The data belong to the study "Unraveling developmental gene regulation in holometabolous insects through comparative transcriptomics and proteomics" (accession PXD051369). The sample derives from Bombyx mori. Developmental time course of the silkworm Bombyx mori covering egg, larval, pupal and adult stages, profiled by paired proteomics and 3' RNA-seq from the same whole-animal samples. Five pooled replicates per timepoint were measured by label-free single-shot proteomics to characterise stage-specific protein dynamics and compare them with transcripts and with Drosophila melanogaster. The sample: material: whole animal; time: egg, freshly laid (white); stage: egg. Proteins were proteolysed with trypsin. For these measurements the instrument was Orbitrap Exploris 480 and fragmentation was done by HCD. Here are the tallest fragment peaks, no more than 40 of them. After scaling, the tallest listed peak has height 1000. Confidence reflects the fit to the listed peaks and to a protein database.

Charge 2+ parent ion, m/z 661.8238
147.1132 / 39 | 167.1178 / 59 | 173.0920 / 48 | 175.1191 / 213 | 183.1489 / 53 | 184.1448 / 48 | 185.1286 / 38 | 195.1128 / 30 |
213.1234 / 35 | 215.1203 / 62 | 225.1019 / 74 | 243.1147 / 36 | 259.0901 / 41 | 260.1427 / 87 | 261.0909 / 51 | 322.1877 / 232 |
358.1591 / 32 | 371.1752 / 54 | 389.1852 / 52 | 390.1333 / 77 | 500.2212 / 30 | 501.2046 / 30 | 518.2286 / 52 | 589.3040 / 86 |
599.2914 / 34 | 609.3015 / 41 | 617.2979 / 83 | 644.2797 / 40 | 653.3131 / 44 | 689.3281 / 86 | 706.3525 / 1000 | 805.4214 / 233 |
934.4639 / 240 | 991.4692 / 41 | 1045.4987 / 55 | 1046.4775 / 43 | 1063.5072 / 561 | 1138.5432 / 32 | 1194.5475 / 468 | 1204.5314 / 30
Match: KMEEVPSAFER, 0.98
Modified residues: none
Formula: C57H91N15O19S
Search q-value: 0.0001
Observed mass: 1321.633 Da
Interpreted peaks: 706.3525: y6+, 1063.5072: y9+, 1194.5475: y10+, 934.4639: y8+, 805.4214: y7+, 175.1191: y1+, 260.1427: b2+, 589.3040: a5+, 689.3281: y6-NH3+, 617.2979: b5+, 390.1333: int MEE, 1045.4987: y9-H2O+, 371.1752: b3-H2O+, 518.2286: b4+, 389.1852: b3+, 261.0909: int ME, 653.3131: p-NH3++, 1046.4775: y9-NH3+, 609.3015: y5+, 243.1147: b2-NH3+, 599.2914: b5-H2O+, 358.1591: int EEV, 500.2212: b4-H2O+, 501.2046: b4-NH3+